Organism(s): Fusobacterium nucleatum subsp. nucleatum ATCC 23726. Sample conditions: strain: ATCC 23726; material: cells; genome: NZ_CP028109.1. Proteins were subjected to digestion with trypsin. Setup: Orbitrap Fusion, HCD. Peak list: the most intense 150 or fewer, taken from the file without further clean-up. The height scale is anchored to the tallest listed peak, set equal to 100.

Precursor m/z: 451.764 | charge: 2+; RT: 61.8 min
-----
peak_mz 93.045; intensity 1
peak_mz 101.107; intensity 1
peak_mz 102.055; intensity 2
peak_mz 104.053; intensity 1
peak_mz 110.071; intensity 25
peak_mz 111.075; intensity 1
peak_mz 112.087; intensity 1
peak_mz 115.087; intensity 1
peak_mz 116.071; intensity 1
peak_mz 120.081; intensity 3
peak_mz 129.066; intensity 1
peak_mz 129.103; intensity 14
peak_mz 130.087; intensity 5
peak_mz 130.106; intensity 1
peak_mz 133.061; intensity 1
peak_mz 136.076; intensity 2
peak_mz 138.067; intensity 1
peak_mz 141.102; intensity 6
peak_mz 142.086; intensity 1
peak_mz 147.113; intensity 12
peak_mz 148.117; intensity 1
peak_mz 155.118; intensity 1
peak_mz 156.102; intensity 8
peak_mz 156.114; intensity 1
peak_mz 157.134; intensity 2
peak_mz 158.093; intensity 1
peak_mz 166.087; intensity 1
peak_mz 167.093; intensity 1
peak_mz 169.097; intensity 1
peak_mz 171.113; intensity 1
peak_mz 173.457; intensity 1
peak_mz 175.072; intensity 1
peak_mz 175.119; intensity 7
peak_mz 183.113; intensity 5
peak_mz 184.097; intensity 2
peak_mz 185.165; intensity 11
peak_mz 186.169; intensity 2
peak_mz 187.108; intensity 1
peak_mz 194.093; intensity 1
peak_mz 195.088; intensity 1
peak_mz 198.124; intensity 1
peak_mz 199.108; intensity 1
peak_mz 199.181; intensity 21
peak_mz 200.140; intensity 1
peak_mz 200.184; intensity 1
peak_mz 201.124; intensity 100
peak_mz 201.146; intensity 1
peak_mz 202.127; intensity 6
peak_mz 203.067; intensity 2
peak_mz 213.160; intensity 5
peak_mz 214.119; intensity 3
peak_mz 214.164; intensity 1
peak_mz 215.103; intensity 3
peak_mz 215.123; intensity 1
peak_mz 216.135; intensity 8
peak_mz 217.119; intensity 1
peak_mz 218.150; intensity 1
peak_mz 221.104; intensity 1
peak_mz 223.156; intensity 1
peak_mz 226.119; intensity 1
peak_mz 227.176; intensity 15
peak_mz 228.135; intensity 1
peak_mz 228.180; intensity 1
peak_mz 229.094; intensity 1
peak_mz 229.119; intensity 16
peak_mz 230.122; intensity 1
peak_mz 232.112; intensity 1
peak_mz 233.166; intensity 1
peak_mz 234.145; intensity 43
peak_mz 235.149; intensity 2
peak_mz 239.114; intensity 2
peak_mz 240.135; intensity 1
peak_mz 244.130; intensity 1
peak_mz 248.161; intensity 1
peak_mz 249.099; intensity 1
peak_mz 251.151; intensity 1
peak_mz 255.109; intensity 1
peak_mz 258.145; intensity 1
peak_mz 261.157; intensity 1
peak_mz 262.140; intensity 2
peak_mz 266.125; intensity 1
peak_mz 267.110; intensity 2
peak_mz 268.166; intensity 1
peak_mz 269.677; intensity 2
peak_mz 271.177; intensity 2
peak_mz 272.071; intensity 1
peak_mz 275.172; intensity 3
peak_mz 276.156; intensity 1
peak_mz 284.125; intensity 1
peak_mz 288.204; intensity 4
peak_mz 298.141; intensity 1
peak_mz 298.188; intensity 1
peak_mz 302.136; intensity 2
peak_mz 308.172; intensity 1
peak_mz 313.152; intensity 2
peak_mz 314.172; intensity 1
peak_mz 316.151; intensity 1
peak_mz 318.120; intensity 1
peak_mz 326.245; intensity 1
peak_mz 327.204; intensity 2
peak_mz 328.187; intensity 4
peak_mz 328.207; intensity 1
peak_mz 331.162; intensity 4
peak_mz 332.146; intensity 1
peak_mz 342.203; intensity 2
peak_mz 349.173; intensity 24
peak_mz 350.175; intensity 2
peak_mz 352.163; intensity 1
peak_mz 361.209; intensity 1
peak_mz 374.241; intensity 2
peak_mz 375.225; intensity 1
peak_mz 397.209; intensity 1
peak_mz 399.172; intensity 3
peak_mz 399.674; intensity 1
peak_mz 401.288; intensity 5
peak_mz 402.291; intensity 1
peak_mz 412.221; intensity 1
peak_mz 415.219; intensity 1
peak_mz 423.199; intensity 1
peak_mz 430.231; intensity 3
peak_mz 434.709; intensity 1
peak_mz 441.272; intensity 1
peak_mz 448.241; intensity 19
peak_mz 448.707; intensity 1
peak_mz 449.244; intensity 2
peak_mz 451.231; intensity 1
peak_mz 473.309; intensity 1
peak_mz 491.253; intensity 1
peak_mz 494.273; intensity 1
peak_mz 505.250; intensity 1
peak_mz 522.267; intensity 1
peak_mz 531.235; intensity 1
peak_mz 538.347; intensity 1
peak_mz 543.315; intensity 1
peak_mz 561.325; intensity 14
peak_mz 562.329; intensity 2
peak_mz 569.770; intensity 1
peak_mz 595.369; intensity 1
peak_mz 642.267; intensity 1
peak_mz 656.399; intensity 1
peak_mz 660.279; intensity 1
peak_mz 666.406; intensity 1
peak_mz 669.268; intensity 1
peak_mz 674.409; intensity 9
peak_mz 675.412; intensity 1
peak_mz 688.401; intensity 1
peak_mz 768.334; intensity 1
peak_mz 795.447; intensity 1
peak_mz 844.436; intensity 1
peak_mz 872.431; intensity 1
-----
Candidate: DIIIVDSK [near certain]
Modifications: none
Share of listed intensity explained: 69%
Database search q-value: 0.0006
Species: Fusobacterium nucleatum
Neutral mass: 901.513 Da
Stretches of unproven order: D1-I2
Peak assignments:
| m/z | ion |
|---|---|
| 147.113 | y1 |
| 234.145 | y2 |
| 349.173 | y3 |
| 448.241 | y4 |
| 561.325 | y5 |
| 674.409 | y6 |
| 229.119 | b2 |
| 342.203 | b3 |
| 129.103 | y1-H2O |
| 130.087 | y1-NH3 |
| 216.135 | y2-H2O |
| 217.119 | y2-NH3 |
| 331.162 | y3-H2O |
| 332.146 | y3-NH3 |
| 430.231 | y4-H2O |
| 543.315 | y5-H2O |
| 656.399 | y6-H2O |
| 201.124 | a2 |
| 175.072 | DS-CO internal |
| 185.165 | IV-CO internal |
| 187.108 | VD-CO internal |
| 199.181 | II-CO internal |
| 203.067 | DS internal |
| 213.160 | IV internal |
| 215.103 | VD internal |
| 227.176 | II internal |
| 284.125 | VDS-H2O internal |
| 302.136 | VDS internal |
| 326.245 | IIV internal |
| 328.187 | IVD internal |
| 415.219 | IVDS internal |
| 441.272 | IIVD internal |
| 101.107 | imm. K |
| 130.106 | y1-H2O 13C |
| 148.117 | y1 13C |
| 186.169 | IV-CO internal 13C |
| 200.184 | II-CO internal 13C |
| 202.127 | a2 13C |
| 214.164 | IV internal 13C |
| 228.180 | II internal 13C |
| 230.122 | b2 13C |
| 235.149 | y2 13C |
| 350.175 | y3 13C |
| 449.244 | y4 13C |
| 562.329 | y5 13C |
| 675.412 | y6 13C |